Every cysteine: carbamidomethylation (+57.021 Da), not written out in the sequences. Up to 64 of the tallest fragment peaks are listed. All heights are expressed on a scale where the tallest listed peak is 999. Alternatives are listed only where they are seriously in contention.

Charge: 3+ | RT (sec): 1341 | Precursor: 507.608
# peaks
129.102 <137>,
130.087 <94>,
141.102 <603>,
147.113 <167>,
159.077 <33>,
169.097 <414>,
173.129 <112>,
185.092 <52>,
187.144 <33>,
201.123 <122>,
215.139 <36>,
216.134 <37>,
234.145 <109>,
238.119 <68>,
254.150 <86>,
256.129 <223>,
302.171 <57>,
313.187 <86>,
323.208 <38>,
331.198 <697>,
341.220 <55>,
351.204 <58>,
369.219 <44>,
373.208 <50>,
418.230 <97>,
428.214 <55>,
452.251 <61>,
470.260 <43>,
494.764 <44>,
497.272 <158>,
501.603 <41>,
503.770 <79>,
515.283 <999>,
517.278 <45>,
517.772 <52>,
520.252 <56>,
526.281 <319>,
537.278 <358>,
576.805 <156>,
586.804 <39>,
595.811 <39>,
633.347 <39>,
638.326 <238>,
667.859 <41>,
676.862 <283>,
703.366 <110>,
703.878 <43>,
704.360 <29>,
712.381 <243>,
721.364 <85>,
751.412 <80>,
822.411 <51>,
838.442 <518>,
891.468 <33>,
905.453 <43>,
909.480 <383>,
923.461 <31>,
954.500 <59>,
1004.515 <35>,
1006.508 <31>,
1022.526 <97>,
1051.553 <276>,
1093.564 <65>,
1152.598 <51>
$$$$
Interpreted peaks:
y(1)-H2O 129.102
y(1)-NH3 130.087
a(2) 141.102
y(1) 147.113
int. AS 159.077
b(2) 169.097
int. SL-CO 173.129
int. PS 185.092
int. LT-CO 187.144
int. SL 201.123
int. LT 215.139
y(2)-H2O 216.134
y(2) 234.145
b(3)-H2O 238.119
b(3) 256.129
int. SLT 302.171
y(3)-H2O 313.187
y(3) 331.198
b(4)-H2O 351.204
int. ASLT 373.208
y(4) 418.230
b(5)-H2O 452.251
b(5) 470.260
b(10)-H2O++ 494.764
y(5)-H2O 497.272
precursor-H2O+++ 501.603
b(10)++ 503.770
y(5) 515.283
y(10)-H2O++ 517.278
y(10)-NH3++ 517.772
y(10)++ 526.281
int. PPRAD 537.278
y(11)++ 576.805
b(12)-H2O++ 586.804
b(12)++ 595.811
y(12)++ 633.347
y(13)-H2O++ 667.859
y(13)++ 676.862
y(14)++ 712.381
y(9) 954.500
y(10) 1051.553
y(11) 1152.598
Likeliest peptide: PASLTPPRADPSPSK [0.99]
Molecular formula: C66H109N19O22
Calculated mass: 1519.7995 Da
Matched intensity: 75%
Bonds covered: 11 of 14

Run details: Tandem mass spectra were obtained by HCD. Material: synthetic peptides.